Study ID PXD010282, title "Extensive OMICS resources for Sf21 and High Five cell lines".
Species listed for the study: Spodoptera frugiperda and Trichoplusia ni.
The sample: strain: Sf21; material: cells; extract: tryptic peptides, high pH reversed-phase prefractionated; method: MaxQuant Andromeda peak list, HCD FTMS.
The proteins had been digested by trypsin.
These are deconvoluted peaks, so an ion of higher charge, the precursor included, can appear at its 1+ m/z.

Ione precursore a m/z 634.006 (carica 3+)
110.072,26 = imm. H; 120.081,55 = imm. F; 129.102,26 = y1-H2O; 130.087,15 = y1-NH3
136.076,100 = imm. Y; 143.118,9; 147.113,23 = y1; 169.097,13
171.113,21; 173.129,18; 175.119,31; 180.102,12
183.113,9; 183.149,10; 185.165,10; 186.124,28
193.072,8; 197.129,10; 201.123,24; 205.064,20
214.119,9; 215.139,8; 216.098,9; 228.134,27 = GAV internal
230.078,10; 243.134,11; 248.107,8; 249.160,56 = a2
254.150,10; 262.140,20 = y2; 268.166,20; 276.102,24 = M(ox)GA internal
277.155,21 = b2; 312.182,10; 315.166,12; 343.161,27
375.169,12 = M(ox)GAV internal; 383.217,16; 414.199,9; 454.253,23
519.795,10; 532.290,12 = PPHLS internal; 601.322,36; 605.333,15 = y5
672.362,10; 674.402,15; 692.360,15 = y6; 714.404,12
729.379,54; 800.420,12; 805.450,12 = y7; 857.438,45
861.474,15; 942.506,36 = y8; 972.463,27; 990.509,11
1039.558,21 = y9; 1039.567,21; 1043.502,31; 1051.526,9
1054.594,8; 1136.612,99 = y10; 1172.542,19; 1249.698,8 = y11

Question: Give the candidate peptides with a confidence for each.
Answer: YLM(ox)GAVLPPHLSPFVDK
ID confidence: 0.99
Lower-ranked matches: none found

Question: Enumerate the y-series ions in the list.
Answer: y1, y2, y5, y6, y7, y8, y9, y10 and y11.